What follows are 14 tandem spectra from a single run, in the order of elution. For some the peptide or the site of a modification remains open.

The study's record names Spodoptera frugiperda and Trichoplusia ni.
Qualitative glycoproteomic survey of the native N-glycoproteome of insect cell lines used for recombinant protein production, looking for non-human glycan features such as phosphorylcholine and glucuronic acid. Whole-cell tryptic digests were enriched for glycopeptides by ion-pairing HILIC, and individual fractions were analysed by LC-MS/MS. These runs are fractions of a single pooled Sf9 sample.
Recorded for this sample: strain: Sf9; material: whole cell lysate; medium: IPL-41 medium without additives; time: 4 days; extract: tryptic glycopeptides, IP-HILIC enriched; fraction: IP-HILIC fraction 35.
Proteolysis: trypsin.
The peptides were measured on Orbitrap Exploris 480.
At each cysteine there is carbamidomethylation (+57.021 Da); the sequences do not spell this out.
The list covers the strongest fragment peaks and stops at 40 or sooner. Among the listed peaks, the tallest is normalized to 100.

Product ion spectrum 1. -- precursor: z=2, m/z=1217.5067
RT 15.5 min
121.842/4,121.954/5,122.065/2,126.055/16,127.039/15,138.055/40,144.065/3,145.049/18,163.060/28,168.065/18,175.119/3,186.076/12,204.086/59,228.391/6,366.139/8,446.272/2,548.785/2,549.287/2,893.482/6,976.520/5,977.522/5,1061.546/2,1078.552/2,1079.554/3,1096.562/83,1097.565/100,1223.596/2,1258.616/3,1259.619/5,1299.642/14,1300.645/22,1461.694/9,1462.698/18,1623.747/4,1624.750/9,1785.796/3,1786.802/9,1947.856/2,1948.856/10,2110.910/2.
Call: FSN[+1540.5285]VTAVR
Match probability: 90%
Fragment ions: 1097.57 Y1+ 13C, 1096.56 Y1+, 204.09 oxonium HexNAc, 138.06 oxonium HexNAc fragment, 168.07 oxonium HexNAc-2H2O, 1299.64 Y2+, 186.08 oxonium HexNAc-H2O, 1461.69 Y3+, 366.14 oxonium HexHexNAc, 893.48 Y0+, 1623.75 Y4+, 175.12 y1+, 144.07 oxonium HexNAc fragment, 1785.80 Y5+, 549.29 Y1++ 13C, 548.79 Y1++, 446.27 y4+

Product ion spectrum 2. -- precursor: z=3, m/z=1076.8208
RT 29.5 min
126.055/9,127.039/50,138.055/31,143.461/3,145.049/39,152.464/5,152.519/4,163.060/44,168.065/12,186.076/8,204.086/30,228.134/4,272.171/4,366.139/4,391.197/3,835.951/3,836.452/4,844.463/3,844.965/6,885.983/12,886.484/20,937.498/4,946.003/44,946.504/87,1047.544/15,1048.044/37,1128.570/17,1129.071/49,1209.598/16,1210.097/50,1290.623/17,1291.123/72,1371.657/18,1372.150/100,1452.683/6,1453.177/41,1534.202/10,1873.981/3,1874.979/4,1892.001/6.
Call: LNYIAN[+1540.5285]QTQTLRPR
Match probability: 90%
Fragment ions: 946.50 Y1++ 13C, 946.00 Y1++, 138.06 oxonium HexNAc fragment, 204.09 oxonium HexNAc, 1128.57 Y3++, 1290.62 Y5++, 1209.60 Y4++, 1047.54 Y2++, 168.07 oxonium HexNAc-2H2O, 186.08 oxonium HexNAc-H2O, 844.97 Y0++ 13C, 366.14 oxonium HexHexNAc, 228.13 b2+, 272.17 y2+, 844.46 Y0++, 391.20 b3+

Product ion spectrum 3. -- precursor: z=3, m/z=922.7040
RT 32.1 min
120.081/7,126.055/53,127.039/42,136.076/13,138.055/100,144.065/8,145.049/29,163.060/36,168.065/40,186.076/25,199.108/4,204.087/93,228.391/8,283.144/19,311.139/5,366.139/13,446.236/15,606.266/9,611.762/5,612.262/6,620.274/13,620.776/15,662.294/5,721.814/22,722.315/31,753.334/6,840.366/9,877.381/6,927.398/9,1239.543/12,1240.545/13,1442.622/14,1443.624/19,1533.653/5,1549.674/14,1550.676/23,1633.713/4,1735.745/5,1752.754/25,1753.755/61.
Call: YFPTN[+1216.4229]SSFCPSSR
Match probability: 90%
Fragment ions: 138.06 oxonium HexNAc fragment, 204.09 oxonium HexNAc, 168.07 oxonium HexNAc-2H2O, 1752.75 Y1+, 186.08 oxonium HexNAc-H2O, 1550.68 Y0+ 13C, 283.14 a2+, 446.24 y4+, 620.78 y11++ 13C, 1549.67 Y0+, 136.08 Imm-Y, 366.14 oxonium HexHexNAc, 1240.55 y11+ 13C, 620.27 y11++, 1239.54 y11+, 927.40 y8+, 606.27 y5+, 840.37 y7+, 144.07 oxonium HexNAc fragment, 120.08 Imm-F, 753.33 y6+, 612.26 y11-NH3++ 13C, 311.14 b2+, 611.76 y11-NH3++, 199.11 int PT

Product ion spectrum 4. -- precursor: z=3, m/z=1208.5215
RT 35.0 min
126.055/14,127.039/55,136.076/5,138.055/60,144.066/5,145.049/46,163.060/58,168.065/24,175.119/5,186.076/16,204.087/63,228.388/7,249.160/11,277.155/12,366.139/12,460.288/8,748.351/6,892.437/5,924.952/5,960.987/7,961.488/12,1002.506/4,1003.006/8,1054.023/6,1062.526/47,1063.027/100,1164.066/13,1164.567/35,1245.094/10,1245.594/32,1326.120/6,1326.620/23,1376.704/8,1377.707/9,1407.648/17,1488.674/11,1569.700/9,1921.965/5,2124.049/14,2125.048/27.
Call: IYLEGGDGIKADN[+1702.5813]DTALR
Match probability: 90%
Fragment ions: 1063.03 Y1++ 13C, 204.09 oxonium HexNAc, 138.06 oxonium HexNAc fragment, 1062.53 Y1++, 1164.57 Y2++ 13C, 2125.05 Y1+ 13C, 168.07 oxonium HexNAc-2H2O, 186.08 oxonium HexNAc-H2O, 2124.05 Y1+, 1164.07 Y2++, 961.49 Y0++ 13C, 277.16 b2+, 366.14 oxonium HexHexNAc, 249.16 a2+, 1245.09 Y3++, 460.29 y4+, 960.99 Y0++, 748.35 b7+, 1326.12 Y4++, 136.08 Imm-Y, 175.12 y1+, 144.07 oxonium HexNAc fragment

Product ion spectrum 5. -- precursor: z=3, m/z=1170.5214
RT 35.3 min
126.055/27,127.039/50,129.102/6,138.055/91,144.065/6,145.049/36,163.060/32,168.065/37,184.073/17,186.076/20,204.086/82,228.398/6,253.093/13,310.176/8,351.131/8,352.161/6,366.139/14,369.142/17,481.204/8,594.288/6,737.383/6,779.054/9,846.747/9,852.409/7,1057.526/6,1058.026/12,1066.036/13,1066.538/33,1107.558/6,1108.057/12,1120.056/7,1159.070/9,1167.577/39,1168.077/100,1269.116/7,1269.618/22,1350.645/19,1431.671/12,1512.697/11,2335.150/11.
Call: HDVELTN[+1378.4757]QTLKDANEIYK
Match probability: 90%
Fragment ions: 1168.08 Y1++ 13C, 138.06 oxonium HexNAc fragment, 204.09 oxonium HexNAc, 1167.58 Y1++, 168.07 oxonium HexNAc-2H2O, 186.08 oxonium HexNAc-H2O, 366.14 oxonium HexHexNAc, 253.09 b2+, 1066.04 Y0++, 481.20 b4+, 310.18 y2+, 1269.12 Y2++, 852.41 y7+, 594.29 b5+, 737.38 y6+, 144.07 oxonium HexNAc fragment, 352.16 b3+, 129.10 y1-H2O+

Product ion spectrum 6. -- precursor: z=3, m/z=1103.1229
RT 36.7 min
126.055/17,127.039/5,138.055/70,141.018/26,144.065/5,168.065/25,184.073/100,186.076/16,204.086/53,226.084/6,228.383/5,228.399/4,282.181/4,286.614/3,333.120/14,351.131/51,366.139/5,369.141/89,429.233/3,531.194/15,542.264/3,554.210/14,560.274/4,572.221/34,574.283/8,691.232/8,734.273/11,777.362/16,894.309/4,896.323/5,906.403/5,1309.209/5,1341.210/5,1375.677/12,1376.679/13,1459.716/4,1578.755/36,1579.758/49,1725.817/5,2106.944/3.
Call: ISVEMIEPN[+1930.6923]DTK as its M+1 isotope
Match probability: 90%
Fragment ions: 138.06 oxonium HexNAc fragment, 204.09 oxonium HexNAc, 1579.76 Y1+ 13C, 1578.76 Y1+, 168.07 oxonium HexNAc-2H2O, 186.08 oxonium HexNAc-H2O, 1376.68 Y0+ 13C, 1375.68 Y0+, 574.28 y5+, 144.07 oxonium HexNAc fragment, 366.14 oxonium HexHexNAc, 560.27 b5+, 282.18 b3-H2O+, 542.26 b5-H2O+, 429.23 b4+

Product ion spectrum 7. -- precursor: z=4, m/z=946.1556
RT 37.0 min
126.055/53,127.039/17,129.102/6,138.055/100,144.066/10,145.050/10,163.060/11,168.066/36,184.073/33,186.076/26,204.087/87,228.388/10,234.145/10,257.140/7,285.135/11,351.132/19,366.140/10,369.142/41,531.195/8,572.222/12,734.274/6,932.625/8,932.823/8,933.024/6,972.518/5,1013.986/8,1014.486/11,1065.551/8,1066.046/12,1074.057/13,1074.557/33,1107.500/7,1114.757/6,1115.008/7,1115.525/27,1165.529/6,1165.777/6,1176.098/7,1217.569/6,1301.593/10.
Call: unidentified

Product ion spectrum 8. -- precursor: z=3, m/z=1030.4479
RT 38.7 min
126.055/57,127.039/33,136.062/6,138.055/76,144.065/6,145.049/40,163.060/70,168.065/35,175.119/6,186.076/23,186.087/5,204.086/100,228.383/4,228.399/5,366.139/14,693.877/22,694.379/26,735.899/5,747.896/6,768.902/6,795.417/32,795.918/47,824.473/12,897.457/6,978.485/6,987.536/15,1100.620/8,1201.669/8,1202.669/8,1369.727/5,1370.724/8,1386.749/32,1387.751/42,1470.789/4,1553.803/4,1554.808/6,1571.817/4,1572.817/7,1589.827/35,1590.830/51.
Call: N[+1702.5813]ATLYSALQLHR
Match probability: 90%
Fragment ions: 204.09 oxonium HexNAc, 138.06 oxonium HexNAc fragment, 1590.83 Y1+ 13C, 795.92 Y1++ 13C, 1387.75 Y0+ 13C, 168.07 oxonium HexNAc-2H2O, 1589.83 Y1+, 1386.75 Y0+, 795.42 Y1++, 694.38 Y0++ 13C, 186.08 oxonium HexNAc-H2O, 693.88 Y0++, 987.54 y8+, 366.14 oxonium HexHexNAc, 824.47 y7+, 1202.67 y10+ 13C, 1201.67 y10+, 1100.62 y9+, 175.12 y1+, 144.07 oxonium HexNAc fragment, 186.09 b2+

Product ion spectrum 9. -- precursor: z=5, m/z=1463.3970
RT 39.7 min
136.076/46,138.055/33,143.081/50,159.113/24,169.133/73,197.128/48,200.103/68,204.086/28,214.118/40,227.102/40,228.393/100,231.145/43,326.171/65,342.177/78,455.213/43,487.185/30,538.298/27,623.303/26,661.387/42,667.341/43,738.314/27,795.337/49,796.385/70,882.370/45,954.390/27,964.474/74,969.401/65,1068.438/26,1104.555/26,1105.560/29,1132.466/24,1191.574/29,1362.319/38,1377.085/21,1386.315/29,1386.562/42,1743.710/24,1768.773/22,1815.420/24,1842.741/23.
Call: no peptide assigned

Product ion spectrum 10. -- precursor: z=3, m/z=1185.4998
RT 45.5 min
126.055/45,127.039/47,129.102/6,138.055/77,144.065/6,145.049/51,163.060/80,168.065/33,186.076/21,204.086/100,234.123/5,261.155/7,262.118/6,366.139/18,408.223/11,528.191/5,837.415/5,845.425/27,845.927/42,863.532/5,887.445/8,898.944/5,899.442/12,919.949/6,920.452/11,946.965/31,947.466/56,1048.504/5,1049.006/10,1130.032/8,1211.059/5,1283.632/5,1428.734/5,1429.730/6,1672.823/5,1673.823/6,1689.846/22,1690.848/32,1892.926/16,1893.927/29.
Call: N[+1864.6342]FTADYDKTLIFNK
Match probability: 90%
Fragment ions: 204.09 oxonium HexNAc, 138.06 oxonium HexNAc fragment, 947.47 Y1++ 13C, 845.93 Y0++ 13C, 168.07 oxonium HexNAc-2H2O, 1690.85 Y0+ 13C, 946.97 Y1++, 1893.93 Y1+ 13C, 845.43 Y0++, 1689.85 Y0+, 186.08 oxonium HexNAc-H2O, 366.14 oxonium HexHexNAc, 1892.93 Y1+, 408.22 y3+, 1049.01 Y2++ 13C, 261.16 y2+, 1429.73 y12+ 13C, 262.12 b2+, 129.10 y1-H2O+, 144.07 oxonium HexNAc fragment, 1428.73 y12+, 528.19 oxonium Hex2HexNAc, 863.53 y7+, 234.12 a2+, 1048.50 Y2++

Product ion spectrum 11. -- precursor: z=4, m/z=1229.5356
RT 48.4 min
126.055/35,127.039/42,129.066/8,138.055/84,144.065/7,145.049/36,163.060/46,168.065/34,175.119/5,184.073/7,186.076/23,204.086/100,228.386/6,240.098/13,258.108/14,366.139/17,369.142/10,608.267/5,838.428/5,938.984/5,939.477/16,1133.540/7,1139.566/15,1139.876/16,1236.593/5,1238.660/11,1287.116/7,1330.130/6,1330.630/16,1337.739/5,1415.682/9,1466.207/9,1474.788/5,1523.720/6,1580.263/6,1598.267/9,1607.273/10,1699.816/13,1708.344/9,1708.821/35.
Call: no confident match

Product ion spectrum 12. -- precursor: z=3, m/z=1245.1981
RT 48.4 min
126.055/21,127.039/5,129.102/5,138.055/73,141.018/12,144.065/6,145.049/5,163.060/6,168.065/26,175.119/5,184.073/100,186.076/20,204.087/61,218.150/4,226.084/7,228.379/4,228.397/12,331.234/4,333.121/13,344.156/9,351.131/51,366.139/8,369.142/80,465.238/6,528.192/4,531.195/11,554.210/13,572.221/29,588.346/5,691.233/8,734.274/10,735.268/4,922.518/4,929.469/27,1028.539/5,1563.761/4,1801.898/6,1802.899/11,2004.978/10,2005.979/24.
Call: not identified

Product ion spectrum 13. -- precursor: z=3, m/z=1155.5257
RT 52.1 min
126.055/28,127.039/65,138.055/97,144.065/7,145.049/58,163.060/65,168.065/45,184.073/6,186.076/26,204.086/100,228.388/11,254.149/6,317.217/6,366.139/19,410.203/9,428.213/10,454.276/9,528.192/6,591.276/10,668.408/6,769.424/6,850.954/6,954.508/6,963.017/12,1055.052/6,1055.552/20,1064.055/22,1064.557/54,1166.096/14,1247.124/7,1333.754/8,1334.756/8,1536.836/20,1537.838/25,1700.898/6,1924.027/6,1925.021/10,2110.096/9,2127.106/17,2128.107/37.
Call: EGIQYPNQVN[+1540.5285]LTLHLGK
Match probability: 90%
Fragment ions: 204.09 oxonium HexNAc, 138.06 oxonium HexNAc fragment, 1064.56 Y1++ 13C, 168.07 oxonium HexNAc-2H2O, 2128.11 Y1+ 13C, 186.08 oxonium HexNAc-H2O, 1064.06 Y1++, 366.14 oxonium HexHexNAc, 2127.11 Y1+, 591.28 b5+, 1925.02 Y0+ 13C, 428.21 b4+, 410.20 b4-H2O+, 454.28 y4+, 1334.76 y12+ 13C, 1333.75 y12+, 144.07 oxonium HexNAc fragment, 668.41 y6+, 1924.03 Y0+, 528.19 oxonium Hex2HexNAc, 317.22 y3+

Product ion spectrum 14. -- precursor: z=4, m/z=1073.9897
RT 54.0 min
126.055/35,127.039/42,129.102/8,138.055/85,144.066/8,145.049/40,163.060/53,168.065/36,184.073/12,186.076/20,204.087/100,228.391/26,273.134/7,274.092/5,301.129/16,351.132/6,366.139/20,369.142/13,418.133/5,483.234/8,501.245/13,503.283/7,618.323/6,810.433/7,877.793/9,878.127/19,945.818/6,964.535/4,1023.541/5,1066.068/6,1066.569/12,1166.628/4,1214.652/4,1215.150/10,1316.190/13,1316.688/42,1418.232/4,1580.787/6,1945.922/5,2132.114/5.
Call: no confident match